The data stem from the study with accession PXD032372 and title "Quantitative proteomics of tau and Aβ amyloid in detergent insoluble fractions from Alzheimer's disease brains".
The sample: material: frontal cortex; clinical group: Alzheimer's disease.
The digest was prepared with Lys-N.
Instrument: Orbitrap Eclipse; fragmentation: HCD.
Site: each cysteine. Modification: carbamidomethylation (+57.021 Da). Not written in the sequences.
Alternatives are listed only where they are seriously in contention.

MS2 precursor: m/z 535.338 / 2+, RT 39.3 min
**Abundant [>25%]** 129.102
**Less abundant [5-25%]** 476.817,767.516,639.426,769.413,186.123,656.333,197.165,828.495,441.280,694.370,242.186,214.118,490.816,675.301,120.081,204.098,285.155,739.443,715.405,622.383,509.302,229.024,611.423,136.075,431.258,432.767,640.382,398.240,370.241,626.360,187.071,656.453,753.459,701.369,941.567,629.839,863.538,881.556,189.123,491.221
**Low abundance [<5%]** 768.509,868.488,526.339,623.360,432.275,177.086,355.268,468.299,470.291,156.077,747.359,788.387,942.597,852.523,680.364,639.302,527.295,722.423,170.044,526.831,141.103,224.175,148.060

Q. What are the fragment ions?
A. {"b7": 767.516, "b6": 639.426, "y8": 828.495, "b8++": 441.280, "b2": 242.186, "b9++": 490.816, "y3-H2O": 285.155, "y7": 715.405, "b6-NH3": 622.383, "b5-NH3": 509.302, "a6": 611.423, "y4": 431.258, "b8-NH3++": 432.767, "int LLGN": 398.240, "y9": 941.567, "b8-H2O": 863.538, "b8": 881.556, "y2": 189.123, "b5": 526.339, "b8-H2O++": 432.275, "b3": 355.268, "precursor-NH3++": 526.831, "b2-H2O": 224.175}

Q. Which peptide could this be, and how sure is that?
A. {"KLLGNIKNVA": 0.99}

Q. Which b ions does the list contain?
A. b2, b3, b5, b6, b7, b8 and b9.

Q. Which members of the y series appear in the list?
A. y2, y4, y7, y8 and y9.

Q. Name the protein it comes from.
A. Peptidyl-prolyl cis-trans isomerase FKBP3 (FKBP3, Q00688), residues 42 to 51.

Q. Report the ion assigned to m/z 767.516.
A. m/z 767.516: b7, the first 7 residues (KLLGNIK), charge 1+.